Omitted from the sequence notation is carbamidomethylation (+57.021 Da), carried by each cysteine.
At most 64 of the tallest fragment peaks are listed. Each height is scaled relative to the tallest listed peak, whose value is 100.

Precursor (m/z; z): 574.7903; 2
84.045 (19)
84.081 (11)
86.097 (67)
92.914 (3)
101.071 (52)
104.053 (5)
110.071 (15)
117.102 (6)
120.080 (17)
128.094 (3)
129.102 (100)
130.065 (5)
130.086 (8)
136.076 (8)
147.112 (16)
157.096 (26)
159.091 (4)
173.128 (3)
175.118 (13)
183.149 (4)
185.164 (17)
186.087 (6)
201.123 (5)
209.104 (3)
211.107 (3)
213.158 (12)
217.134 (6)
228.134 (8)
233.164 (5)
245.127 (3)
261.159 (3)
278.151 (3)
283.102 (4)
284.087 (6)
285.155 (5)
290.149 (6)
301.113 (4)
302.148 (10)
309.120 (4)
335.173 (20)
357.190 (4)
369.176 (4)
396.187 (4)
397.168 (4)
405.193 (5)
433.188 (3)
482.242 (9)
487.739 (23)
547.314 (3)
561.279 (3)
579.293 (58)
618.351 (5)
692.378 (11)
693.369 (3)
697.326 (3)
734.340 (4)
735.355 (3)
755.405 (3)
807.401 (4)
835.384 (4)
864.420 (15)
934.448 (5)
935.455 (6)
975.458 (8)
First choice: GVQGDLPFGMK [0.99]
Chemical formula: C51H81N13O15S
Theoretical neutral mass: 1147.5696 Da
Error: -3.1 ppm
Share of listed intensity explained: 73%
Source protein: Nuclear transport factor 2 family protein (NITMOv2_4187, A0A0K2GIX1)
Residues: 146-156
Species: Nitrospira moscoviensis
Neutral mass: 1147.566 Da
Residues whose order the peaks leave open: G1-V2
Assigned peaks:
ion	m/z
a2	129.102
immonium L/I	86.097
y5	579.293
immonium Q	101.071
b2	157.096
y9-18^2+	487.739
y3	335.173
immonium Q-17	84.045
immonium F	120.080
y1	147.112
y8	864.420
y6	692.378
immonium K-17	84.081
internal PFG	302.148
y4	482.242
y1-17	130.086
y9-17	975.458
internal VQ	228.134
internal PF-28	217.134
y5^2+	290.149
internal QG	186.087
b3	285.155
immonium M	104.053
internal QGD	301.113
y7	807.401
internal PFGM	433.188
y2	278.151
internal PF	245.127

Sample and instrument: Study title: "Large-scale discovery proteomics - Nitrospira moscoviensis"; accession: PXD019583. In terms of species, the sample is from Nitrospira moscoviensis. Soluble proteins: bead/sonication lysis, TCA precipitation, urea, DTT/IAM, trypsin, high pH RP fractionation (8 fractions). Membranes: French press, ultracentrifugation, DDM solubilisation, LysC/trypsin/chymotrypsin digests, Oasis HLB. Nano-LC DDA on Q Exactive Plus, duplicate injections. Recorded for this sample: run type: fraction series; strain: M-1; genome: NZ_CP011801.1; material: cells; medium: NOB mineral salts medium with nitrite; setting: membrane bioreactor, steady state; extract: soluble protein fraction, high pH reversed-phase fractionated; fraction: high pH fraction 8. Digestion: trypsin.